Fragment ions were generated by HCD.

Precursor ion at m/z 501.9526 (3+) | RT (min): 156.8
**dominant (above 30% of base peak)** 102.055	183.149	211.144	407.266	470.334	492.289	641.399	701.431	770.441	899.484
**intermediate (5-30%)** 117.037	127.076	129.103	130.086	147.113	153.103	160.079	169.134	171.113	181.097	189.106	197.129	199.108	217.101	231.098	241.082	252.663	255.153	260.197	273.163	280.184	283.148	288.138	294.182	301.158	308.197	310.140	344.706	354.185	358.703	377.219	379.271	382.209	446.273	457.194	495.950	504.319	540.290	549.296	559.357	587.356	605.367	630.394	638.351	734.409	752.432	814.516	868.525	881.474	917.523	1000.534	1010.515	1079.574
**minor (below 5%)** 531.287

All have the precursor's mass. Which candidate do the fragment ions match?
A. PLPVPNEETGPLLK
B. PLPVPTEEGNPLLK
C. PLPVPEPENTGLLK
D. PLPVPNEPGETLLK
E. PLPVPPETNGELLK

B, PLPVPTEEGNPLLK.

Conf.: almost certain
Identified fragments:
m/z 102.055: imm. E
m/z 129.103: y1-H2O
m/z 130.086: y1-NH3
m/z 147.113: y1
m/z 169.134: PV-CO internal
m/z 171.113: PT-CO internal
m/z 181.097: PT-H2O internal
m/z 183.149: a2
m/z 197.129: PV internal
m/z 199.108: PT internal
m/z 211.144: b2
m/z 231.098: TE internal
m/z 260.197: y2
m/z 294.182: PVP internal
m/z 308.197: b3
m/z 379.271: a4
m/z 382.209: GNPL internal
m/z 407.266: b4
m/z 457.194: PTEE internal
m/z 470.334: y4
m/z 495.950: prec-H2O³⁺
m/z 504.319: b5
m/z 540.290: y10-H2O²⁺
m/z 549.296: y10²⁺
m/z 587.356: b6-H2O
m/z 605.367: b6
m/z 638.351: y12-H2O²⁺
m/z 641.399: y6
m/z 734.409: b7
m/z 752.432: y7-H2O
m/z 770.441: y7
m/z 881.474: y8-H2O
m/z 899.484: y8
m/z 1000.534: y9
m/z 1079.574: y10-H2O